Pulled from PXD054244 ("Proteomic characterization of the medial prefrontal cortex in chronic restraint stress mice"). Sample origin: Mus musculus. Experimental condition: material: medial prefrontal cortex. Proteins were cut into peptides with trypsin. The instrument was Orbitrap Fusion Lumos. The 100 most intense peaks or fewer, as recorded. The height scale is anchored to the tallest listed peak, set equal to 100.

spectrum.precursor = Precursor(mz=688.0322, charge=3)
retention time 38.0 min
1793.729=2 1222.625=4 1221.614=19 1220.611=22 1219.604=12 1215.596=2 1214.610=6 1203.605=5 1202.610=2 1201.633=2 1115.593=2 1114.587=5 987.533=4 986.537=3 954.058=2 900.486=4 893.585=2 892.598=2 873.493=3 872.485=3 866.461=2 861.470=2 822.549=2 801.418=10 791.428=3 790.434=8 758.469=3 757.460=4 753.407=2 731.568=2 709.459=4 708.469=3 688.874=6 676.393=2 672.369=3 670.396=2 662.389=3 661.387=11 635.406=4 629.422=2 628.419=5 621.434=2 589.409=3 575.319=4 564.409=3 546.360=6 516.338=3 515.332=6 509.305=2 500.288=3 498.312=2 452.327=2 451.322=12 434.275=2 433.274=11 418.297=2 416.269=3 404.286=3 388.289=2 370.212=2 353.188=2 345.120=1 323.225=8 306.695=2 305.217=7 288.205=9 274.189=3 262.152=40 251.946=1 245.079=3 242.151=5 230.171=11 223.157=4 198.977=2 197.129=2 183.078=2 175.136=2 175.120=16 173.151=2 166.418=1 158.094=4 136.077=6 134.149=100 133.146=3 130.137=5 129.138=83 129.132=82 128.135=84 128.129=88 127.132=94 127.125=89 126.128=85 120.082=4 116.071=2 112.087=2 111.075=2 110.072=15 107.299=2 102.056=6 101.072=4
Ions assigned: y1 +R = 175.12, y2 +L = 288.21, y3 +Q = 416.27, y4 +V = 515.33, y5 +I = 628.42, y6 +E = 757.46, y7 +D = 872.49, y8 +N = 986.54, y10 +GA = 1114.59, y11 +S = 1201.63, b1 +(+304.21)-Q = 433.27, b2 +L = 546.36, b3 +D = 661.39, b4 +E = 790.43, b5 +A = 861.47, y1-NH3 = 158.09, y4-NH3 = 498.31, imm(Q) = 101.07, imm(E) = 102.06, imm(R-NH3) = 112.09, tag ion = 305.22, reporter = 126.13, reporter = 127.13, reporter = 127.13, reporter = 128.13, reporter = 128.14, reporter = 129.13, reporter = 129.14, reporter = 130.14, reporter = 133.15, reporter = 134.15, b1 13C = 434.28, y4 13C = 516.34, y5 13C = 629.42, b3 13C = 662.39, y6 13C = 758.47, y7 13C = 873.49, y8 13C = 987.53, y10 13C = 1115.59
Proposed peptides:
* (+304.21)-QLDEASGANDEIVQLR (almost certain)
Mods: a TMTpro tag on the N-terminus; Error: +4.1 ppm; Share of listed intensity explained: 75%; Cleavages seen: 14 of 15; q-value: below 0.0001; Species: Mus musculus; Measured neutral mass: 2061.075 Da; Stretches of unproven order: G7-A8
Probably co-isolated: (+304.21)-GFYEVVDSR/2 at m/z 688.37, with y2 = 262.15, b2 = 509.31, y5 = 575.32, b3 = 672.37, b4 = 801.42, b5 = 900.49